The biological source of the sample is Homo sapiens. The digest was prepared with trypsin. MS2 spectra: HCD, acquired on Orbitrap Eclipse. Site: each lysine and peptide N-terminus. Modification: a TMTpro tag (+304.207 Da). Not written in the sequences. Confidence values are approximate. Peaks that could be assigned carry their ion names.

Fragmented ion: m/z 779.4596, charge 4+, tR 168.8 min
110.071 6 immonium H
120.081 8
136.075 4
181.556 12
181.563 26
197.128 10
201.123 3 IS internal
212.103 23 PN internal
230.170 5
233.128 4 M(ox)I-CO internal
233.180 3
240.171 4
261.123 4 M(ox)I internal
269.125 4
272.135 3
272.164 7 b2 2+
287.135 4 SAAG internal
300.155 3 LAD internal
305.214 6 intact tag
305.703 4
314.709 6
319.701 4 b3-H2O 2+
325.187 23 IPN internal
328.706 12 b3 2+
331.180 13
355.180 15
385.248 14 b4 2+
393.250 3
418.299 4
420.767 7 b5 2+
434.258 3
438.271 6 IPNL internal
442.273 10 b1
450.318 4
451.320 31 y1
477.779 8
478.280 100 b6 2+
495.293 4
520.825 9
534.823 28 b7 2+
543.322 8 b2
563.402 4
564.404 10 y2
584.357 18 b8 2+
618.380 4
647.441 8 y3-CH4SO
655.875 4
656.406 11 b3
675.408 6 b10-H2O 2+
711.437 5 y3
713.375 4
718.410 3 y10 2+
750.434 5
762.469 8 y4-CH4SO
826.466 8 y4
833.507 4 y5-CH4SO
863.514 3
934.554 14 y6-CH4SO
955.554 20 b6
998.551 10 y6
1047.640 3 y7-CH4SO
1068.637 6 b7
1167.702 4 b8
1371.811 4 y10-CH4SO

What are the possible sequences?
HTILADIVISAAGIPNLITADM(ox)IK (prob. 99%)

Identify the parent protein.
Bifunctional methylenetetrahydrofolate dehydrogenase/cyclohydrolase, mitochondrial (MTHFD2, P13995), residues 243 to 266.